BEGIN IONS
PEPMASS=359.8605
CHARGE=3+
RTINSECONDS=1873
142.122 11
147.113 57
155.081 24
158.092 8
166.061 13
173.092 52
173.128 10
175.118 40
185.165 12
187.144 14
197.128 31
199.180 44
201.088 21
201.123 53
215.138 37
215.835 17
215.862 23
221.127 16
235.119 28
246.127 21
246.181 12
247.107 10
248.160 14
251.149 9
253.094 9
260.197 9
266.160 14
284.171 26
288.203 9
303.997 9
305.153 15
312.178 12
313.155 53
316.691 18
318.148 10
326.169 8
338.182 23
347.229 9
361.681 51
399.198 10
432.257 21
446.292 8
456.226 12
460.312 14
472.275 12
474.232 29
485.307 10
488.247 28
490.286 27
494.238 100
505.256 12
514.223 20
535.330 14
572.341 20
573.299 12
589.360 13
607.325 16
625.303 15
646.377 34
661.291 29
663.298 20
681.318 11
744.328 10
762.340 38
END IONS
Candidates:
* ELIPHESPR, probability 95%
Explained intensity: 17%
Bonds covered: 4 of 8
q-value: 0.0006
Source protein: Ess-2 splicing factor homolog (ESS2, F6PX95)
Location: 330-338
Neutral mass: 1076.560 Da
Explained peaks: y5++ = 313.155, y6++ = 361.681, y1+ = 175.118, a2+ = 215.138, y4+ = 488.247, y5+ = 625.303, y1-NH3+ = 158.092
Probable co-eluting peptide: AEITFDDHK (3+, m/z 359.17): y1+ = 147.113, b2+ = 201.088, y2+ = 284.171, y3+ = 399.198, y4+ = 514.223, y5+ = 661.291, y6+ = 762.340

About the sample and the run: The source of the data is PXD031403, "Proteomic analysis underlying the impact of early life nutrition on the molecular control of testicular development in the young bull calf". Taxonomy: Bos taurus. The peptides come from proteins digested with trypsin. Instrument: Q Exactive (fragmentation by HCD).